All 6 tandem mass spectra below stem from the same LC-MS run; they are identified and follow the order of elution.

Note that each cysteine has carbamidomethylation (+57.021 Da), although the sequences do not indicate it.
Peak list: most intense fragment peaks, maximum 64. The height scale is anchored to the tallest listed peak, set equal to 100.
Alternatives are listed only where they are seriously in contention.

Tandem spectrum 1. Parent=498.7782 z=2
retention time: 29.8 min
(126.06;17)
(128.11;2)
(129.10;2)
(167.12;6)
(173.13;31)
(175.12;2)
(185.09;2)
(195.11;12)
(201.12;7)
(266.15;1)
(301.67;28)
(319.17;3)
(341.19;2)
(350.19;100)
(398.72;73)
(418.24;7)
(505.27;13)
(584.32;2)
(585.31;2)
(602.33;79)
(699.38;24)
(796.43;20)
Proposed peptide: TVPPPSVSGR
Confidence in the match: very strong, 99%
Modified residues: none | Calculated monoisotopic mass: 995.5400 Da | Bonds covered: 7 of 9 | Protein: TraB domain-containing protein (TRABD, Q9H4I3) | Protein's organism: Homo sapiens
Fragment matches: 350.19: y7++ | 602.33: y6 | 398.72: y8++ | 173.13: a2 | 301.67: y6++ | 699.38: y7 | 796.43: y8 | 505.27: y5 | 195.11: internal PP | 201.12: b2 | 418.24: y4 | 167.12: internal PP-CO | 319.17: y3 | 185.09: internal PS | 584.32: y6-H2O | 341.19: y7-H2O++ | 175.12: y1

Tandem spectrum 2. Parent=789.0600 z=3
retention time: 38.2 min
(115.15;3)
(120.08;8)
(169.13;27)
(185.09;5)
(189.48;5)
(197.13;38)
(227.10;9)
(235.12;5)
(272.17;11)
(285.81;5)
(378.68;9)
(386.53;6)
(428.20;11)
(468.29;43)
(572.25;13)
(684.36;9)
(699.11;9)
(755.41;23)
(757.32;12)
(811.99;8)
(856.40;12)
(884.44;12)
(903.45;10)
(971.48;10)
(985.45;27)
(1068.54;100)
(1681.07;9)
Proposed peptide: QPPHEANVEPVVPSEASEPVPR
Confidence in the match: strong, 90%
Modified residues: none | Calculated monoisotopic mass: 2364.1710 Da | Bonds covered: 7 of 21 | Protein: TraB domain-containing protein (TRABD, Q9H4I3) | Protein's organism: Homo sapiens
Fragment matches: 1068.54: y10 | 468.29: y4 | 197.13: internal PV | 169.13: internal PV-CO | 985.45: b9-NH3 | 755.41: y7 | 572.25: b5-NH3 | 856.40: b8-NH3 | 884.44: y8 | 757.32: b7-NH3 | 272.17: y2 | 971.48: y9 | 378.68: b7-H2O++ | 227.10: internal EP | 684.36: y6 | 185.09: internal PS

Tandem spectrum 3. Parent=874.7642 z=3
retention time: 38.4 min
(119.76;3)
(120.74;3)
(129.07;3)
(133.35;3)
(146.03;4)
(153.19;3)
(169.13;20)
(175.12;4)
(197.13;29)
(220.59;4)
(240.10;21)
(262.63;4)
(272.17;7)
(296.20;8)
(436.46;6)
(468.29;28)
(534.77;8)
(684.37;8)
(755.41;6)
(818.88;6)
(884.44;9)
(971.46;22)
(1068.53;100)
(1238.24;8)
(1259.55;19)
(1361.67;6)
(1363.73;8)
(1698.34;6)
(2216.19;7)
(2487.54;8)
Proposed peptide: EQQPPHEANVEPVVPSEASEPVPR
Confidence in the match: strong, 90%
Modified residues: none | Calculated monoisotopic mass: 2621.2722 Da | Bonds covered: 9 of 23 | Protein: TraB domain-containing protein (TRABD, Q9H4I3) | Protein's organism: Homo sapiens
Fragment matches: 1068.53: y10 | 197.13: internal PV | 468.29: y4 | 971.46: y9 | 240.10: b2-H2O | 169.13: internal PV-CO | 1259.55: b11 | 884.44: y8 | 534.77: y10++ | 296.20: internal PVV | 684.37: y6 | 1363.73: y13 | 272.17: y2 | 755.41: y7 | 175.12: y1

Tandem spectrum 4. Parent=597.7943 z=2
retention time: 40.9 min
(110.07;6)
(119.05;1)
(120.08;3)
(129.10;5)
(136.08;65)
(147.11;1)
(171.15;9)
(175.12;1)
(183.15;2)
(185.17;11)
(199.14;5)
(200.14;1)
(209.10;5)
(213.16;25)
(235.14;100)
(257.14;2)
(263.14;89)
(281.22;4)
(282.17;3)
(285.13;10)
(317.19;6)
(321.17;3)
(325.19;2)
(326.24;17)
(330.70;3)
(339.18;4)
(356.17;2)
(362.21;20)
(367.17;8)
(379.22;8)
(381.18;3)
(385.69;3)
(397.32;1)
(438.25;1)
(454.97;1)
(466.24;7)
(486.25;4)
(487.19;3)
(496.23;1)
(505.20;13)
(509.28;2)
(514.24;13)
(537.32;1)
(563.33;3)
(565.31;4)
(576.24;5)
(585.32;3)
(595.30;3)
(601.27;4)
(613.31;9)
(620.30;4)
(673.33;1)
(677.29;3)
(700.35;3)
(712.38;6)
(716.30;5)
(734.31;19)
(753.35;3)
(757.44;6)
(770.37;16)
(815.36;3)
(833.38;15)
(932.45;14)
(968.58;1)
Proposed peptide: VYVVGTAHFSD
Confidence in the match: very strong, 99%
Modified residues: none | Calculated monoisotopic mass: 1193.5717 Da | Bonds covered: 6 of 10 | Protein: TraB domain-containing protein (TRABD, Q9H4I3) | Protein's organism: Homo sapiens
Fragment matches: 235.14: a2 | 263.14: b2 | 136.08: immonium Y | 362.21: b3 | 734.31: y7 | 833.38: y8 | 932.45: y9 | 505.20: y4 | 285.13: internal HF | 171.15: internal VV-CO | 367.17: internal GTAH | 110.07: immonium H | 576.24: y5 | 716.30: y7-H2O | 209.10: internal AH | 199.14: internal VV | 677.29: y6 | 815.36: y8-H2O | 487.19: y4-H2O | 120.08: immonium F | 257.14: internal HF-CO | 356.17: internal AHF

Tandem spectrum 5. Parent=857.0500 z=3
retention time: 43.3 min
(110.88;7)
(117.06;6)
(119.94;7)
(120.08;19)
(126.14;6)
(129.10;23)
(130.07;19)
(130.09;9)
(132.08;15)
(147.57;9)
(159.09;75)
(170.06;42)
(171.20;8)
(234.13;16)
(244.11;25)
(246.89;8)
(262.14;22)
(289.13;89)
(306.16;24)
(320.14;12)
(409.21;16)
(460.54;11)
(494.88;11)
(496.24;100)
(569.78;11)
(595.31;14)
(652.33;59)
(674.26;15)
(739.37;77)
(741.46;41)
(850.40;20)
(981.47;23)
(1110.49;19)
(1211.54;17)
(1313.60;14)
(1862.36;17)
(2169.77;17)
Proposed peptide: WFDNQIHEADTTENQSGVSFDK selected as M+1
Confidence in the match: strong, 90%
Modified residues: none | Calculated monoisotopic mass: 2567.1201 Da | Bonds covered: 7 of 21 | Protein: Sodium/potassium-transporting ATPase subunit alpha-1 (ATP1A1, P05023) | Protein's organism: Homo sapiens
Fragment matches: 496.24: y4 | 739.37: y7 | 159.09: immonium W | 652.33: y6 | 306.16: a2 | 129.10: y1-H2O | 981.47: y9 | 262.14: y2 | 850.40: y8-NH3 | 120.08: immonium F | 409.21: y3 | 674.26: b5-NH3 | 595.31: y5 | 130.09: y1-NH3

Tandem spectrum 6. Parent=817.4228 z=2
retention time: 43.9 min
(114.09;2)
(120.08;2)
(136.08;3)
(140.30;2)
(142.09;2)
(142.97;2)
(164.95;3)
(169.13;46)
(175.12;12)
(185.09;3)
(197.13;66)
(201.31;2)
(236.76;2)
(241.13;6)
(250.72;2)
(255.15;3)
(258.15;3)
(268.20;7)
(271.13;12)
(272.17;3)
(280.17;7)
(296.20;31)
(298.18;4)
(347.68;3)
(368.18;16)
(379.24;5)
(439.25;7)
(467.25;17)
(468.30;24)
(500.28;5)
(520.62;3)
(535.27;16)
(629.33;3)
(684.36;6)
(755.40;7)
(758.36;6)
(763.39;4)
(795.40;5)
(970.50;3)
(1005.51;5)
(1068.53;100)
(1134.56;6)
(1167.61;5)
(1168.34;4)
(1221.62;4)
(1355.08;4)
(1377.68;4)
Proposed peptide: (+42.01)-VEPVVPSEASEPVPR
Confidence in the match: very strong, 99%
Modified residues: acetylation on the N-terminus | Calculated monoisotopic mass: 1632.8359 Da | Bonds covered: 10 of 14 | Protein: TraB domain-containing protein (TRABD, Q9H4I3) | Protein's organism: Homo sapiens
Fragment matches: 1068.53: y10 | 197.13: internal PV | 169.13: internal PV-CO | 296.20: internal PVV | 468.30: y4 | 467.25: b4 | 368.18: b3 | 271.13: b2 | 175.12: y1 | 755.40: y7 | 439.25: a4 | 684.36: y6 | 1167.61: y11 | 255.15: y2-NH3 | 272.17: y2 | 185.09: internal PS | 114.09: a1 | 142.09: b1

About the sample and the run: Origin (species): Homo sapiens. Precursors were fragmented using HCD.